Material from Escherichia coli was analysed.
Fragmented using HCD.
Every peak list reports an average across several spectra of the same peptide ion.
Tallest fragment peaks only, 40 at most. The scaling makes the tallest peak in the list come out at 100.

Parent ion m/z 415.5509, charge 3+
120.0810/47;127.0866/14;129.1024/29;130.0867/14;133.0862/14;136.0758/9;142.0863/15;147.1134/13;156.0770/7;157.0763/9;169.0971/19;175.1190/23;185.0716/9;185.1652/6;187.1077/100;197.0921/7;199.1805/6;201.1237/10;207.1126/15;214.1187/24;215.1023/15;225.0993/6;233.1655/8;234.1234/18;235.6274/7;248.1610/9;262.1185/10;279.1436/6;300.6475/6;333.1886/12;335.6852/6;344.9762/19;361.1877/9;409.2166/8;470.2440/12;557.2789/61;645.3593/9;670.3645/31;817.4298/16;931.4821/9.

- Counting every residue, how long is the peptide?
  Its length is 11 residues.

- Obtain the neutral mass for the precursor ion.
  Mass (neutral) 1243.631 Da, computed as (m/z − 1.00728) × 3.

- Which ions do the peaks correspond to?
  175.1190: y1, 333.1886: y3, 470.2440: y4, 235.6274: y4^2, 557.2789: y5, 279.1436: y5^2, 670.3645: y6, 335.6852: y6^2, 817.4298: y7, 409.2166: y7^2, 931.4821: y8, 215.1023: b2, 197.0921: b2-18, 187.1077: a2, 201.1237: internal IS, 214.1187: internal VN, 225.0993: internal SH, 234.1234: internal NF-28, 262.1185: internal NF, 361.1877: internal VNF, 120.0810: immonium F

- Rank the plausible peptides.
  DVVNFISHGTR
Match probability: 99%
Could also be: none in contention

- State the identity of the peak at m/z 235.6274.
  The peak at m/z 235.6274 comes from y4^2, that is, the last 4 residues (HGTR), charge 2+.

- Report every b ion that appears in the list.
  b2.